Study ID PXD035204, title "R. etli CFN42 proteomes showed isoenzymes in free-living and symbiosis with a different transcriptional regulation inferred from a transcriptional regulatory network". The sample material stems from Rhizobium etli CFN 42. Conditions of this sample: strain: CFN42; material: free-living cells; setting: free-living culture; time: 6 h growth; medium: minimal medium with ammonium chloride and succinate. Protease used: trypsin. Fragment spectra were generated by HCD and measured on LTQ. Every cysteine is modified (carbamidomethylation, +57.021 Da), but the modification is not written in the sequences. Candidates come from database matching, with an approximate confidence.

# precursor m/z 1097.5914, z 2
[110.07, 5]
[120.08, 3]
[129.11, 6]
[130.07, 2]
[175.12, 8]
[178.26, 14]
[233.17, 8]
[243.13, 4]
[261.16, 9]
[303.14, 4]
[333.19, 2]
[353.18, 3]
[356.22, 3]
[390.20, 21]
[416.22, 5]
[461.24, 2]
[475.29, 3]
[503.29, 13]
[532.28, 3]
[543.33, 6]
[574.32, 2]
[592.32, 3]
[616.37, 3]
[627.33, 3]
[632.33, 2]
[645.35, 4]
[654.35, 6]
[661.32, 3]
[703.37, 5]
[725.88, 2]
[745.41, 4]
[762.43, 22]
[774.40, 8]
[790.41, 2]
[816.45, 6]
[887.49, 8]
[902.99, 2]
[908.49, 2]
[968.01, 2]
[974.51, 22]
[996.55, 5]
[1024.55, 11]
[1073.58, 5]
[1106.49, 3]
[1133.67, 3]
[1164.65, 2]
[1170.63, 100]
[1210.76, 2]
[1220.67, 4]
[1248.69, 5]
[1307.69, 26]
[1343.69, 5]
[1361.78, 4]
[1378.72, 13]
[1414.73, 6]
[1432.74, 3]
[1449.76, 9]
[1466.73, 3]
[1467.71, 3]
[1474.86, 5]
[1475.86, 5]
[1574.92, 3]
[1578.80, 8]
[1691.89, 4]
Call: FIEIIEAAHPVPDAVGFAAAR (prob. 99%)
Elemental formula: C102H156N26O28; Theoretical neutral mass: 2193.1582 Da; Precursor error: +4.6 ppm; Explained intensity: 74%; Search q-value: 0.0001; Source protein: Hydroxypyruvate reductase protein (ttuD, Q2K997); Protein positions: 79-99; Taxon: Rhizobium etli; Precursor neutral mass: 2193.168 Da
What each peak is: 175.12 [y1]; 592.32 [y6]; 762.43 [y8]; 974.51 [y10]; 1073.58 [y11]; 1170.63 [y12]; 1307.69 [y13]; 654.35 [y13²⁺]; 1378.72 [y14]; 1449.76 [y15]; 1578.80 [y16]; 1691.89 [y17]; 902.99 [y18²⁺]; 261.16 [b2]; 390.20 [b3]; 503.29 [b4]; 616.37 [b5]; 745.41 [b6]; 816.45 [b7]; 887.49 [b8]; 1024.55 [b9]; 1220.67 [b11]; 1432.74 [b13]; 645.35 [y13-H2O²⁺]; 1414.73 [b13-H2O]; 233.17 [a2]; 475.29 [a4]; 996.55 [a9]; 243.13 [internal IE]; 356.22 [internal IEI]; 110.07 [H immonium]; 120.08 [F immonium]